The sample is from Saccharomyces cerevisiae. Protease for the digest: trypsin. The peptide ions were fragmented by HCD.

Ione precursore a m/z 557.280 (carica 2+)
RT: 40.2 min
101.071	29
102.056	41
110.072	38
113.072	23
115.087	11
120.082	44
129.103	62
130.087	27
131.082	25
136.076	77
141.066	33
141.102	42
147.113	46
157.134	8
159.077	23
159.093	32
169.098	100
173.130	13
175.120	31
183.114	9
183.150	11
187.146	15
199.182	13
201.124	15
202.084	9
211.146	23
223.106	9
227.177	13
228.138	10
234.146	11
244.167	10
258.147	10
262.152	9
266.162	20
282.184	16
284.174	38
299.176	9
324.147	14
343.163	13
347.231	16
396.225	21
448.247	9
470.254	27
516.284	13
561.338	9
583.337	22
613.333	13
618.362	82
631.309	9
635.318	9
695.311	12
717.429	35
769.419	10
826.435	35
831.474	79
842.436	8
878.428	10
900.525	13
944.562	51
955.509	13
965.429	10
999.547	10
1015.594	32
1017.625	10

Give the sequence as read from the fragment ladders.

The precursor has m/z 557.280 and charge 2+, which gives a neutral mass of 1112.545 Da.

y series from the C-terminal end, starting value H2O + H+ (19.018):
y1 147.113: +128.095 = K
y2 284.174: +137.061 = H
y3 470.254: +186.080 = W
y4 583.337: +113.083 = L/I
y5 769.419: +186.082 = W
y6 826.435: +57.016 = G
MH+ minus the last y ion: 287.12 = a gap (could be T + W, in either order)

What the steps support is (287.12 Da)GWLWHK; they leave the rest open. L is written for L/I.

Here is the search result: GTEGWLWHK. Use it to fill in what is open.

- GTE: calculated 287.112, observed 287.12
Whole peptide: calculated 1112.540 Da, measured 1112.545.

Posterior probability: 0.99
Fragment matches: 147.113 y1 | 284.174 y2 | 470.254 y3 | 583.337 y4 | 769.419 y5 | 826.435 y6 | 159.077 b2 | 129.103 y1-H2O | 130.087 y1-NH3 | 266.162 y2-H2O | 141.066 b2-H2O | 131.082 a2 | 102.056 immonium E | 110.072 immonium H | 159.093 immonium W